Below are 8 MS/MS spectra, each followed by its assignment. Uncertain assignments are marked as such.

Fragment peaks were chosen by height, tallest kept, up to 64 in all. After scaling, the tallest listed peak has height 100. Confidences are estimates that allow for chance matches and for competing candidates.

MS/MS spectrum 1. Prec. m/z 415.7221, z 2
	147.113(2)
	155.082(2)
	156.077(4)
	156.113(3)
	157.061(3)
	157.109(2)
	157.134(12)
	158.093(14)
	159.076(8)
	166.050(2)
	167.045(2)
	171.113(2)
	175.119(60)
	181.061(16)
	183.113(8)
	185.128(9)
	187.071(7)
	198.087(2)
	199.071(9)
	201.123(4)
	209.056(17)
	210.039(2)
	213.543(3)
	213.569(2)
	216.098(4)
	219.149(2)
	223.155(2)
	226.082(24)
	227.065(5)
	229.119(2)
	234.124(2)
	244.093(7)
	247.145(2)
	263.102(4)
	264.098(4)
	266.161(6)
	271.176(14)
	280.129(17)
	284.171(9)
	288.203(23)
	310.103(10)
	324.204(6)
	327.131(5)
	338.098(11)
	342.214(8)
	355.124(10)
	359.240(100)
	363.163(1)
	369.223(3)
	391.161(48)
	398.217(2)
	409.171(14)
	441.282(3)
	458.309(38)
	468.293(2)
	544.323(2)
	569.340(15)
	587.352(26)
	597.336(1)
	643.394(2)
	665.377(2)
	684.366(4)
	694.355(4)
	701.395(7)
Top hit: ENEVALR
Posterior probability: 99%
Elemental formula: C34H59N11O13; From protein: Keratin, type I cytoskeletal 10 (KRT10, P13645); Specificity: one end was not made by the enzyme
Matched peaks: 157.11 = y1-18, 157.13 = int(AL-28), 158.09 = y1-17, 171.11 = int(VA), 175.12 = y1, 185.13 = int(AL), 201.12 = int(EV-28), 216.10 = a2, 226.08 = b2-18, 227.07 = b2-17, 229.12 = int(EV), 244.09 = b2, 271.18 = y2-17, 288.20 = y2, 342.21 = y3-17, 355.12 = b3-18, 359.24 = y3, 441.28 = y4-17, 458.31 = y4, 569.34 = y5-18, 587.35 = y5, 684.37 = y6-17, 701.40 = y6

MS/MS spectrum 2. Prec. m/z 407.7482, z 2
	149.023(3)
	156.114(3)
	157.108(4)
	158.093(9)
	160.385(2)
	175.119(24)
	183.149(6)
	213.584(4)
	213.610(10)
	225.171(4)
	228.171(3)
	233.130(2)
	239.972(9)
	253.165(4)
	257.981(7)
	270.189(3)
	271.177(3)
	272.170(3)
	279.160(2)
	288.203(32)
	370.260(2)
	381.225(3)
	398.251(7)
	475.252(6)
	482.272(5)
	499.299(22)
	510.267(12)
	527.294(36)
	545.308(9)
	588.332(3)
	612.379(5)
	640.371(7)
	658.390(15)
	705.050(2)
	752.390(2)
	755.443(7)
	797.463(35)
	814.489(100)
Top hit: RIEAGIR
Posterior probability: 50%
Runners-up: RPSSVLR (40%)
Matched peaks for the leading candidate: 157.11 = y1-18, 158.09 = y1-17, 175.12 = y1, 253.17 = b2-17, 270.19 = b2, 271.18 = y2-17, 288.20 = y2, 381.23 = b3-18, 398.25 = y4-18, 499.30 = a5, 510.27 = b5-17, 527.29 = b5, 545.31 = y5, 612.38 = a6, 640.37 = b6, 658.39 = y6, 814.49 = p

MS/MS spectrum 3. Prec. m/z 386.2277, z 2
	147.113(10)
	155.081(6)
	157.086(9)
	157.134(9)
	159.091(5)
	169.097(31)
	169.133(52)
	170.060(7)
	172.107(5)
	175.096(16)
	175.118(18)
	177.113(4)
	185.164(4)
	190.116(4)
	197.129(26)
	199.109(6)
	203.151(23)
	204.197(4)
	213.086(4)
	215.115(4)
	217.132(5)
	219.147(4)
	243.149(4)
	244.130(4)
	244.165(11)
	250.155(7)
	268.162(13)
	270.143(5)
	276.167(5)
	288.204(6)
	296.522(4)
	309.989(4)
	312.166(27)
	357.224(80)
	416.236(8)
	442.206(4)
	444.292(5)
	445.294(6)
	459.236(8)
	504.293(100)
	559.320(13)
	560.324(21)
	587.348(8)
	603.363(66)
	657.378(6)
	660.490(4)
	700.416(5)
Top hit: APVFPGR[Dimethyl]
Posterior probability: 85%
Elemental formula: C37H58N10O8; From protein: Heterogeneous nuclear ribonucleoprotein U (HNRNPU, Q00839)
Matched peaks: 155.08 = int(PG), 169.10 = b2, 169.13 = int(PV-28), 197.13 = int(PV), 203.15 = y1, 243.15 = y2-17, 250.16 = b3-18, 268.16 = b3, 357.22 = y3, 504.29 = y4, 603.36 = y5, 700.42 = y6

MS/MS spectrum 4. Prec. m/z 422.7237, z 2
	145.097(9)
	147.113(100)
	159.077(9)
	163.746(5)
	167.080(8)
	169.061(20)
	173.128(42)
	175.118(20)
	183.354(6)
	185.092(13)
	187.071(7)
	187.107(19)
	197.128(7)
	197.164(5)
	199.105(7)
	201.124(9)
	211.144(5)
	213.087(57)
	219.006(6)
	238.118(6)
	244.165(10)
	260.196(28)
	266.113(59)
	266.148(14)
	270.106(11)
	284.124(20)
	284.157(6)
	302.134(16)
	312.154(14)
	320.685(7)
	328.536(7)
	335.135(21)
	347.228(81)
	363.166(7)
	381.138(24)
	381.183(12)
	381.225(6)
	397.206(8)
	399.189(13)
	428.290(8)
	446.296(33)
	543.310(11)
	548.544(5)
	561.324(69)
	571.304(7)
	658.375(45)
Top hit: EGPDVSLK
Posterior probability: 99%
Elemental formula: C36H61N9O14; From protein: Neuroblast differentiation-associated protein AHNAK (AHNAK, Q09666); Specificity: one end was not made by the enzyme
Matched peaks: 147.11 = y1, 159.08 = a2, 169.06 = b2-18, 173.13 = int(SL-28), 185.09 = int(PD-28), 187.07 = b2, 187.11 = int(VS), 201.12 = int(SL), 213.09 = int(PD), 260.20 = y2, 266.11 = b3-18, 270.11 = int(GPD), 284.12 = b3, 302.13 = int(DVS), 312.15 = int(PDV), 320.69 = y6-18(2+), 347.23 = y3, 381.14 = b4-18, 399.19 = int(PDVS), 428.29 = y4-18, 446.30 = y4, 543.31 = y5-18, 561.32 = y5, 658.38 = y6

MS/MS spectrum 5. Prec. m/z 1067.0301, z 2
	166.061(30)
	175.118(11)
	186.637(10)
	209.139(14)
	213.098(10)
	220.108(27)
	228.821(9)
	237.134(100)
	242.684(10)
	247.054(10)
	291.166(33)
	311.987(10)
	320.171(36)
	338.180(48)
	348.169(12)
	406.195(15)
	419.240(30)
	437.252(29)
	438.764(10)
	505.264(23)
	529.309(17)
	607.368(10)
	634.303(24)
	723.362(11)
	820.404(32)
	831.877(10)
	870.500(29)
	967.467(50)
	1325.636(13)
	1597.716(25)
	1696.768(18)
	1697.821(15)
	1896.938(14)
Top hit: VHTVVASNN[Deamidated]GSVFSVEVDGSK
Posterior probability: 80%
Runners-up: VHTVVASN[Deamidated]NGSVFSVEVDGSK (5%)
From protein: Propionyl-CoA carboxylase alpha chain, mitochondrial (PCCA, P05165)
Matched peaks for the leading candidate: 209.14 = a2, 237.13 = b2, 291.17 = y3, 320.17 = b3-18, 338.18 = b3, 406.20 = y4, 419.24 = b4-18, 437.25 = b4, 505.26 = y5, 607.37 = b6, 634.30 = y6, 820.40 = y8, 967.47 = y9, 1325.64 = y13, 1597.72 = y16, 1896.94 = y19

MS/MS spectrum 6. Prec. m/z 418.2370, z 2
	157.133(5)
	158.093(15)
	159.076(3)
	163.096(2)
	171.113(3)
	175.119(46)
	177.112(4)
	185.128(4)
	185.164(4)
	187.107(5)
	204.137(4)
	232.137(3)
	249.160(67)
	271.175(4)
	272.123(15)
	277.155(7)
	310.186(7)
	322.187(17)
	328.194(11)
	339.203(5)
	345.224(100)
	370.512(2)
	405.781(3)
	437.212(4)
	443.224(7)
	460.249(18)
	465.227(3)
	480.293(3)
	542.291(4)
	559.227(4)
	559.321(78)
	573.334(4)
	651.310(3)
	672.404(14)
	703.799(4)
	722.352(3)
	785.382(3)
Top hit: YIVDGLR
Posterior probability: 99%
Elemental formula: C38H62N10O11; Specificity: one end was not made by the enzyme
Matched peaks: 158.09 = y1-17, 171.11 = int(GL), 175.12 = y1, 249.16 = a2, 271.18 = y2-17, 272.12 = int(VDG), 277.16 = b2, 328.19 = y3-17, 345.22 = y3, 443.22 = y4-17, 460.25 = y4, 542.29 = y5-17, 559.32 = y5, 672.40 = y6

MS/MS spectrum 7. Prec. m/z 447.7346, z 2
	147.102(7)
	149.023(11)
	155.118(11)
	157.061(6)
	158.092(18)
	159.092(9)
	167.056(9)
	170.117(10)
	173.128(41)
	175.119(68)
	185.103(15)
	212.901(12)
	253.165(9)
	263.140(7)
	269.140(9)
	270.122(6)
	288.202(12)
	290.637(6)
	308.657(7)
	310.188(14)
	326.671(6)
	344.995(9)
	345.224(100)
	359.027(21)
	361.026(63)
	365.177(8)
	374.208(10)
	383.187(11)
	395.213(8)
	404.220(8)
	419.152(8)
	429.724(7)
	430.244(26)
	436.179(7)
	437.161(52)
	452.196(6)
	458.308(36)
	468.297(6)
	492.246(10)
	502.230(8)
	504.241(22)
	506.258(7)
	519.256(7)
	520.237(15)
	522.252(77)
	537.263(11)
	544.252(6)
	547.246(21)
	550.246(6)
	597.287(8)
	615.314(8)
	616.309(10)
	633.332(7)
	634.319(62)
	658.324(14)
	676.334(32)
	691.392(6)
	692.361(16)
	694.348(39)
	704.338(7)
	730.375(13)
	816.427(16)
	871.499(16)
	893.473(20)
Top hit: SLPDLGLR with an aluminium ion in place of three protons (+23.958 Da); the site is not settled
Posterior probability: 90%
From protein: Pyruvate carboxylase, mitochondrial (PC, P11498)
Matched peaks: 158.09 = y1-17, 173.13 = a2, 175.12 = y1, 288.20 = y2, 290.64 = y5-17(2+), 345.22 = y3, 395.21 = y7-18(2+), 404.22 = y7(2+), 419.15 = b4-18, 437.16 = b4, 458.31 = y4, 520.24 = int(PD[Cation:Al]LGL), 522.25 = a5, 550.25 = b5, 597.29 = y5, 676.33 = y6-18, 694.35 = y6

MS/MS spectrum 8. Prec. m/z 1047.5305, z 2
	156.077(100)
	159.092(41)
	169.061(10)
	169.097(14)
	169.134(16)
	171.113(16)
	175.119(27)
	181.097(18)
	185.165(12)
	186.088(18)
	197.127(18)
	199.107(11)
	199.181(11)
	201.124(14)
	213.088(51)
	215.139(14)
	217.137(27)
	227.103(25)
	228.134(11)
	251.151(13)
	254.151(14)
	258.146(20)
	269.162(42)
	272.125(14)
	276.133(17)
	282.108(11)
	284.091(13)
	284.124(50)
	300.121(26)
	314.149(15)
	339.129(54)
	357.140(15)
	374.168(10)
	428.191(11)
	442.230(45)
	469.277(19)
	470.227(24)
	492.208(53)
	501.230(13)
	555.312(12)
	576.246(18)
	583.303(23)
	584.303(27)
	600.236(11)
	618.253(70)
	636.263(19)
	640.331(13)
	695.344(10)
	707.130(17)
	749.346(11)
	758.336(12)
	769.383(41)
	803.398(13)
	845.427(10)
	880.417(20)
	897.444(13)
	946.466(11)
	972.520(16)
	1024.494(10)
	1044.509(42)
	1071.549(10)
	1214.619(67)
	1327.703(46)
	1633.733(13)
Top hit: EPAPDSGLLGLFQGQN[Deamidated]SLLH
Posterior probability: 98%
Elemental formula: C93H144N24O31; From protein: Isochorismatase domain-containing protein 2 (ISOC2, Q96AB3)
Matched peaks: 156.08 = y1, 199.11 = a2, 227.10 = b2, 251.15 = y2-18, 258.15 = int(SGL), 269.16 = y2, 282.11 = int(PDS-18), 284.12 = int(APD), 300.12 = int(PDS), 314.15 = int(QGQ), 357.14 = int(PDSG), 469.28 = y4, 470.23 = int(PDSGL), 492.21 = b5-18, 584.30 = y5, 636.26 = b7-18, 749.35 = b8-18, 769.38 = y7, 880.42 = y8-17, 897.44 = y8, 1044.51 = y9, 1214.62 = y11, 1327.70 = y12

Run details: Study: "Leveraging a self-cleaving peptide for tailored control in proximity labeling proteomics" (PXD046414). Sampled organism(s): Homo sapiens. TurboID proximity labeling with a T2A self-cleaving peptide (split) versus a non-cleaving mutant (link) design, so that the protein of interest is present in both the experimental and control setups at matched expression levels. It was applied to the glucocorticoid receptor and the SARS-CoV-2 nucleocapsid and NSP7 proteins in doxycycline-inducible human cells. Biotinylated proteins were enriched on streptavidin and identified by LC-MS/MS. Cleaved with trypsin. MS used: Q Exactive HF. Note that fragments of known charge are reported as if singly charged.